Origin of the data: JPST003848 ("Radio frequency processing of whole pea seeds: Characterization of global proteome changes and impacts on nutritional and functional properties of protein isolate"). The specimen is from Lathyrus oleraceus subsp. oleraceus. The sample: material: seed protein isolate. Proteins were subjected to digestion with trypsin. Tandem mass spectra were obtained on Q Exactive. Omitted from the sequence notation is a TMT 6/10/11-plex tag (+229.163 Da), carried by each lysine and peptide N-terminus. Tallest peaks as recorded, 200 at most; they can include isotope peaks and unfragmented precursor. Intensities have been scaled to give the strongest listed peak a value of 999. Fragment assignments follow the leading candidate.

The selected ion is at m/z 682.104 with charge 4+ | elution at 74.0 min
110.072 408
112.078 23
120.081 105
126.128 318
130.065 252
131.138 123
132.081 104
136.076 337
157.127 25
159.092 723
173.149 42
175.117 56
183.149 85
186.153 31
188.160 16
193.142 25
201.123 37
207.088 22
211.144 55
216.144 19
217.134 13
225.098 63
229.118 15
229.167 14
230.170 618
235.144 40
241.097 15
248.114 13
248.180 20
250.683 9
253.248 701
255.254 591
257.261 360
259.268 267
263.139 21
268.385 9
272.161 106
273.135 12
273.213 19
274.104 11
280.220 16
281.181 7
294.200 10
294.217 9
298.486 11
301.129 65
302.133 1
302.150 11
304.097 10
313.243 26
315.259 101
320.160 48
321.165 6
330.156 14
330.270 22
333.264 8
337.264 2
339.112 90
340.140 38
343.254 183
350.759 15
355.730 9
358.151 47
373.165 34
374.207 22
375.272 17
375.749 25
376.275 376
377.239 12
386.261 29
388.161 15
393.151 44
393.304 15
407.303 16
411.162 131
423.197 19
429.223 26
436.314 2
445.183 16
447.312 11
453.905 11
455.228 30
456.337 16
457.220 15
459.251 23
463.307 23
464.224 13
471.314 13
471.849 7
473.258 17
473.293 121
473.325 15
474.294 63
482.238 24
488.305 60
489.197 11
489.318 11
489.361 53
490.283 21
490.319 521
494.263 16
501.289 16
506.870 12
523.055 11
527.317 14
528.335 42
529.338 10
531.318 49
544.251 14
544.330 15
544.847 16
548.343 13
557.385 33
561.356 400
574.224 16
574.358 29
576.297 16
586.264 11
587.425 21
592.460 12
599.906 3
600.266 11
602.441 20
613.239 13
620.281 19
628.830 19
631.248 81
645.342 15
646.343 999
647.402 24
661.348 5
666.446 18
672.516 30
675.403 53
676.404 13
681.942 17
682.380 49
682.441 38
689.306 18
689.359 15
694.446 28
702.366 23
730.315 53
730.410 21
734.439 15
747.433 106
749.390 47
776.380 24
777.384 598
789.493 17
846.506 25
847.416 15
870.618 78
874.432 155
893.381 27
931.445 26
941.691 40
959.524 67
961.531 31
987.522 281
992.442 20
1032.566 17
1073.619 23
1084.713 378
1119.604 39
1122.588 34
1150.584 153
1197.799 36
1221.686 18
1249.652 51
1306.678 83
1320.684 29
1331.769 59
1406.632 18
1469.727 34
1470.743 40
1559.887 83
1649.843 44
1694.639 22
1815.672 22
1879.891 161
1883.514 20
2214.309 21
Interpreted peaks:
376.275 y1+
490.319 y2+
561.356 y3+
281.181 y3++
747.433 y4+
846.506 y5+
961.531 y6+
1032.566 y7+
1119.604 y8+
628.830 y9++
343.254 b1+
531.318 b3+
646.343 b4+
777.384 b5+
874.432 b6+
987.522 b7+
1150.584 b8+
1249.652 b9+
1306.678 b10+
1469.727 b11+
847.416 b13++
1879.891 b15+
473.293 y2-NH3+
544.330 y3-NH3+
730.410 y4-NH3+
931.445 b15-H2O++
315.259 a1+
749.390 a5+
959.524 a7+
1122.588 a8+
183.149 int. PI-CO
207.088 int. HS-H2O
211.144 int. PI
225.098 int. HS
235.144 int. YV-CO
263.139 int. YV
273.135 int. YH-CO
274.104 int. SAD
301.129 int. YH
304.097 int. MGD
320.160 int. YVG
358.151 int. GYH
374.207 int. PIY
388.161 int. YHS
411.162 int. HSAD
445.183 int. GYHS
457.220 int. VGYH
110.072 imm. H
136.076 imm. Y
159.092 imm. W
230.170 intact tag
126.128 reporter ion
131.138 reporter ion
302.133 int. YH isotope
321.165 int. YVG isotope
474.294 y2-NH3+ isotope
1470.743 b11+ isotope
Match: IMGDMPIYVGYHSADVWANK 99%
Calculated monoisotopic mass: 2724.3810 Da
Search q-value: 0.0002
From protein: 4-alpha-glucanotransferase (KIW84_052095, A0A9D5ABI3)
Precursor neutral mass: 2724.387 Da
Order not shown by the fragments: M2-G3